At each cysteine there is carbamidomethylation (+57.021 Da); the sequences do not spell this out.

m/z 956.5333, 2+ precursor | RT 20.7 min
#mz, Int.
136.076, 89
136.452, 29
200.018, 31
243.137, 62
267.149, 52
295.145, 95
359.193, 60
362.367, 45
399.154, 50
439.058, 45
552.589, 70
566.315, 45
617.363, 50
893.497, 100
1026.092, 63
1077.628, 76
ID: FFLEALNALGTTQFVLK
Estimated probability: 60%
Peak annotations:
267.149 a2
295.145 b2
617.363 y5-NH3
893.497 y8
1077.628 y10

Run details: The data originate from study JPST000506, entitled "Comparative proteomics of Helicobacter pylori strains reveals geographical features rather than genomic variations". The enzyme used for digestion was trypsin.